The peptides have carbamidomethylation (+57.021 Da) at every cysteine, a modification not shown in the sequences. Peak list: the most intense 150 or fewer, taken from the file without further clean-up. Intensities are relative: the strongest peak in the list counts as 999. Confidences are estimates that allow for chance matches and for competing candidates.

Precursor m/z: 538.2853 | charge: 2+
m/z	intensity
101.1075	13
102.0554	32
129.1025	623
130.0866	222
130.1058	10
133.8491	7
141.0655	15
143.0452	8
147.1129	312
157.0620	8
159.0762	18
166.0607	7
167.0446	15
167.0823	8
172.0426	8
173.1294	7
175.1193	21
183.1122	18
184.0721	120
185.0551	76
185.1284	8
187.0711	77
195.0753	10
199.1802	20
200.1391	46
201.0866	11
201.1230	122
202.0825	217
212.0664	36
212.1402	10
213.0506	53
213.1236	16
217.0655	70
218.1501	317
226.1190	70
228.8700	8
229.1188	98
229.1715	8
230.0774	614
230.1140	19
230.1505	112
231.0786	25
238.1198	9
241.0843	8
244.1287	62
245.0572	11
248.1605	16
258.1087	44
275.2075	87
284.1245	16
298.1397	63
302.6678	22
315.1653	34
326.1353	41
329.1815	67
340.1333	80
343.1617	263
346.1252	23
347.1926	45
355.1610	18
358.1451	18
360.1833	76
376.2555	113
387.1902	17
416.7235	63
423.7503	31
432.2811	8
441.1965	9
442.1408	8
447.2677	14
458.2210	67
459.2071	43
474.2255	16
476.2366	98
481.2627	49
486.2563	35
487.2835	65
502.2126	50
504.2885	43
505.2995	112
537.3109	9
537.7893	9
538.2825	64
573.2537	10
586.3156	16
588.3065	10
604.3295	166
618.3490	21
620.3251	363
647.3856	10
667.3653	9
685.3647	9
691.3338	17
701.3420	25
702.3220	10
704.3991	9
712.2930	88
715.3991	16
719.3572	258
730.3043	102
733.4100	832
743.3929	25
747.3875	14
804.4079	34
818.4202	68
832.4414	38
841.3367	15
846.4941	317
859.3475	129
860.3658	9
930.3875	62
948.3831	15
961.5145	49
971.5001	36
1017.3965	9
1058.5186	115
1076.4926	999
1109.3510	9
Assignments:
| m/z | ion |
|---|---|
| 733.4100 | y6 |
| 129.1025 | y1-H2O |
| 230.0774 | b2 |
| 620.3251 | y5 |
| 846.4941 | y7 |
| 147.1129 | y1 |
| 343.1617 | b3 |
| 130.0866 | y1-NH3 |
| 202.0825 | a2 |
| 201.1230 | internal-DI-CO |
| 376.2555 | y3 |
| 230.1505 | internal-TK |
| 505.2995 | y4 |
| 229.1188 | internal-DI |
| 275.2075 | y2 |
| 487.2835 | y4-H2O |
| 538.2825 | parent++ |
| 213.0506 | b2-NH3 |
| 961.5145 | y8 |
| 481.2627 | y8++ |
| 459.2071 | internal-LDET |
| 326.1353 | b3-NH3 |
| 212.0664 | b2-H2O |
| 315.1653 | a3 |
| 102.0554 | immonium E |
| 423.7503 | y7++ |
| 231.0786 | b2 M+1 |
| 346.1252 | internal-DET |
| 715.3991 | y6-H2O |
| 101.1075 | immonium K |
| 130.1058 | y1-H2O M+1 |
| 212.1402 | internal-TK-H2O |
Plausible peptides:
1) NDILDETKK [confident]
Theoretical neutral mass: 1074.5557 Da; Precursor mass error: +0.3 ppm; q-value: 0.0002; Measured neutral mass: 1074.556 Da; Stretches of unproven order: none

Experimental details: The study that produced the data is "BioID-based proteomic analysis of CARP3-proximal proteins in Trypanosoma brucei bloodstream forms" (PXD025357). Organism of origin: Trypanosoma brucei. Sample conditions: material: cells; time: bloodstream form. Digestion enzyme: trypsin. These spectra were measured on Q Exactive. Charge deconvolution was applied to those fragments whose charge was readable.